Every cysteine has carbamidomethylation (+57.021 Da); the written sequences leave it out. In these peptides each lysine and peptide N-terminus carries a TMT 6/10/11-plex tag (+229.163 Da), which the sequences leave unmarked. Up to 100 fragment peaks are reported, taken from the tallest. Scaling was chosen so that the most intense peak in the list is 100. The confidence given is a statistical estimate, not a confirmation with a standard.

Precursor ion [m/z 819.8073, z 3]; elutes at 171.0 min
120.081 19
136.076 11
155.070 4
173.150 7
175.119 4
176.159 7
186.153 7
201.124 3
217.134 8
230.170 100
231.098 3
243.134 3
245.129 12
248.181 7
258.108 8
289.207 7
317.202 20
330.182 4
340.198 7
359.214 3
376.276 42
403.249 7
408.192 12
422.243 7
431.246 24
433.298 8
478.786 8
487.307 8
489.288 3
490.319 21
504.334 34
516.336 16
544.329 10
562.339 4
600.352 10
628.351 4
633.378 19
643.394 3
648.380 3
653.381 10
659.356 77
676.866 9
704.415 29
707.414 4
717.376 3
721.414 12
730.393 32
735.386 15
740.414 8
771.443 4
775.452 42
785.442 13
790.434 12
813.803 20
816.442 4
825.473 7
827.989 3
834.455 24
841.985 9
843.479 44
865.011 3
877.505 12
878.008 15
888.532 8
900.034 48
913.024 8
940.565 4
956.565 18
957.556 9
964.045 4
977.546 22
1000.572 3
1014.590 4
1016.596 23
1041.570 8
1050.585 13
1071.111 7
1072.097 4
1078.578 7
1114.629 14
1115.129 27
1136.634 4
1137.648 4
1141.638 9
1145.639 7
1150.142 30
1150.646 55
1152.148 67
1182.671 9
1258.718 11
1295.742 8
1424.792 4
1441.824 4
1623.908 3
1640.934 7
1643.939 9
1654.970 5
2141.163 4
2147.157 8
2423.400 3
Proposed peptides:
1) SNIDALLSRLEQIAAEQK (0.99)
Precursor error: -0.1 ppm; Bonds covered: 16 of 17; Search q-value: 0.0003; Protein: RNA-binding protein Raly (RALY, Q9UKM9); Residues: 199-216; Species: Homo sapiens; Measured neutral mass: 2456.400 Da
Fragment matches:
230.170	intact tag
659.356	b4
900.034	y14²⁺
843.479	b6
775.452	y5
376.276	y1
504.334	y2
730.393	b5
704.415	y4
431.246	b2
1016.596	y7
977.546	b16²⁺
813.803	p-H2O³⁺
317.202	b1
633.378	y3
956.565	b7
516.336	a3
878.008	b14²⁺ M+1
785.442	b12²⁺
877.505	b14²⁺
721.414	b11²⁺
1258.718	y9
600.352	b9²⁺
544.329	b3
957.556	y15²⁺
1182.671	b9-NH3
841.985	b13²⁺
1295.742	b10-NH3
1041.570	b17²⁺
888.532	y6
258.108	EQ internal
913.024	b15²⁺
487.307	y2-NH3
825.473	b6-H2O
1145.639	y8
1071.111	y17²⁺
403.249	a2
289.207	a1
1441.824	b11
1424.792	b11-NH3
201.124	LS internal
243.134	LE internal
648.380	b10-NH3²⁺

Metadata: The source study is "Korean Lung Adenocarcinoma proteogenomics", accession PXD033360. Species: Homo sapiens. Recorded for this sample: material: lung tissue; clinical group: never-smoker lung adenocarcinoma without EGFR or ALK alteration; extract: tryptic peptides, high-pH reversed-phase fraction, global proteome; fraction: 10. The peptides result from digestion with trypsin. The measurements used Q Exactive as the mass spectrometer and HCD for fragmentation.